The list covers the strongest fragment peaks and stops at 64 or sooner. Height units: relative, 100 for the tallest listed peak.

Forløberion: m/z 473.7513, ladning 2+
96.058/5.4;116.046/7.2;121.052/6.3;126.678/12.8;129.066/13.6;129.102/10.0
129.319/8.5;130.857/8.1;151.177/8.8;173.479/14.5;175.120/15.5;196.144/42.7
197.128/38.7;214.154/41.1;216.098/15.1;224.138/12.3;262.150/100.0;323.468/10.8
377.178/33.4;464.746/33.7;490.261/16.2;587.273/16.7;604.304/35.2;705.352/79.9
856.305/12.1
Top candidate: QITNLDSR
How sure: 99%
PTMs: none
Precursor error: +0.1 ppm
Explained intensity: 67%
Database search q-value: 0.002
Residues the ladder does not order: Q1-I2
Assigned peaks:
96.058/5.4 none;116.046/7.2 none;121.052/6.3 none;126.678/12.8 none;129.066/13.6 none;129.102/10.0 none
129.319/8.5 none;130.857/8.1 none;151.177/8.8 none;173.479/14.5 none;175.120/15.5 y1;196.144/42.7 none
197.128/38.7 none;214.154/41.1 a2;216.098/15.1 internal-TN;224.138/12.3 b2-H2O;262.150/100.0 y2;323.468/10.8 none
377.178/33.4 y3;464.746/33.7 precursor-H2O^2;490.261/16.2 y4;587.273/16.7 y5-NH3;604.304/35.2 y5;705.352/79.9 y6
856.305/12.1 none

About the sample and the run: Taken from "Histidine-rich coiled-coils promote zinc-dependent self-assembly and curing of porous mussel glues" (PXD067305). The sample is from Mytilus edulis. The study examines a histidine-rich mussel foot protein (mefp-12) and its role in zinc-dependent assembly and curing of mussel adhesive plaques. Gel bands of mussel glue proteins were analysed by proteomics to identify proteins. Peptides were produced with trypsin as the protease. Acquisition instrument: Orbitrap Fusion.